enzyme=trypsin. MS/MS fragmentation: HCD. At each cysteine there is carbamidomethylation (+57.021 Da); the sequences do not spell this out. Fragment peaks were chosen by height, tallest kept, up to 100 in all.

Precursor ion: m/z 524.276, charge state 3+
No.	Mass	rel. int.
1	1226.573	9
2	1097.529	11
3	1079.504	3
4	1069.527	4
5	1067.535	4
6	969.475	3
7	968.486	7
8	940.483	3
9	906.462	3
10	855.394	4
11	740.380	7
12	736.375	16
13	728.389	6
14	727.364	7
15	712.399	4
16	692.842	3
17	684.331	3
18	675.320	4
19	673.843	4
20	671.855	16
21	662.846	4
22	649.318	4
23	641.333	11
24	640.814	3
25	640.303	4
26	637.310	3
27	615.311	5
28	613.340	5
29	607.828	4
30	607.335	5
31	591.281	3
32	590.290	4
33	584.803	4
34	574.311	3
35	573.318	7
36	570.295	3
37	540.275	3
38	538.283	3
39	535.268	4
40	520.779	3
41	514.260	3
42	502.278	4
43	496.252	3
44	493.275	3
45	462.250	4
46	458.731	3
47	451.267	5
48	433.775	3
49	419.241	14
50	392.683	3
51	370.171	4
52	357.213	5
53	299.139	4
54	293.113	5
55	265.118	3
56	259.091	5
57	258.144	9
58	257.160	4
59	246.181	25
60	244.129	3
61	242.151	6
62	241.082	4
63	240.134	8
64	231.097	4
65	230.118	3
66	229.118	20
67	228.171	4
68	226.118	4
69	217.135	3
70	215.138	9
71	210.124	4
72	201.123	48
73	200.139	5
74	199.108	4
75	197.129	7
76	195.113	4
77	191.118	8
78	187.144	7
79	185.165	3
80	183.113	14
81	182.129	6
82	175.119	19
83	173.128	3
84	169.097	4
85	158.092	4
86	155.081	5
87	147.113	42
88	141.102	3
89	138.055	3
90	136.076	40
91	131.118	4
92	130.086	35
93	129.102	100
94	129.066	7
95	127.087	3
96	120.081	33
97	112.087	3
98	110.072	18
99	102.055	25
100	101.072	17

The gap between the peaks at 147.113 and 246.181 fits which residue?
Delta = 99.068; match: valine (V) (residue mass 99.068).

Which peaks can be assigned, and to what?
y1-H2O at 129.10, a2 at 201.12, y1 at 147.11, imm. Y at 136.08, y1-NH3 at 130.09, y2 at 246.18, imm. E at 102.06, b2 at 229.12, y10++ at 671.86, y11++ at 736.38, y11-H2O++ at 727.36, y9++ at 607.34, y3-H2O at 357.21, b9-NH3++ at 590.29, y2-H2O at 228.17, y10-H2O++ at 662.85, y7++ at 493.28, y5-NH3 at 684.33, y4 at 538.28, imm. R-NH3 at 112.09, internal ELDR at 514.26

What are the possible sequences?
#1 VEELDRKYYEVK, firm, 99%

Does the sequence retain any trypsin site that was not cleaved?
Yes; the enzyme missed 2, after R6 and K7.

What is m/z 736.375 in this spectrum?
m/z 736.375 is due to y11++, that is, the last 11 residues (EELDRKYYEVK), charge 2+.

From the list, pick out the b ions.
b2.